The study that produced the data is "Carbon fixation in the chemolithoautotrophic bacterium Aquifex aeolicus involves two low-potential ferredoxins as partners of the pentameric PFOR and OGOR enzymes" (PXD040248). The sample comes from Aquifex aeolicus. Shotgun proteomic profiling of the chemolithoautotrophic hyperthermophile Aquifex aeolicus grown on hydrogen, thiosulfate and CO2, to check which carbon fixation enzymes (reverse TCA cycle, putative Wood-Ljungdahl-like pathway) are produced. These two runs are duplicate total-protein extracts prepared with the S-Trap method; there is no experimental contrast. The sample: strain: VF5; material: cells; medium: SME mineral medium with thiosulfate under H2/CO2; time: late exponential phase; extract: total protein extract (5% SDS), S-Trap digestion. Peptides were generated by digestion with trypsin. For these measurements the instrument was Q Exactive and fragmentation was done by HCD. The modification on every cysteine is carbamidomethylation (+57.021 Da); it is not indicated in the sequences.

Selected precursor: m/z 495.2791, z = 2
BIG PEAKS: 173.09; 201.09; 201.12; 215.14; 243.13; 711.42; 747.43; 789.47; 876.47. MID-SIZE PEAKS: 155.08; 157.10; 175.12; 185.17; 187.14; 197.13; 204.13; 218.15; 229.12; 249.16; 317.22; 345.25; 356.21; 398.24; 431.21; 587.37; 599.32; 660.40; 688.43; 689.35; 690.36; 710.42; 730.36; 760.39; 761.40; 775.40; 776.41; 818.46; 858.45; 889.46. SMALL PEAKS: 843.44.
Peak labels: 218.15 = y(2); 317.22 = y(3); 660.40 = y(6); 747.43 = y(7); 876.47 = y(8); 243.13 = b(2); 431.21 = b(4); 843.44 = b(8); 201.12 = y(2)-NH3; 858.45 = y(8)-H2O; 215.14 = a(2); 229.12 = internal-EV
Ranked matches:
- LESTLEVAK	99%
Chemical formula: C43H76N10O16
Protein: RCK C-terminal domain-containing protein (aq_414, O66730)
Residues: 79-87
Protein's organism: Aquifex aeolicus
Precursor neutral mass: 988.544 Da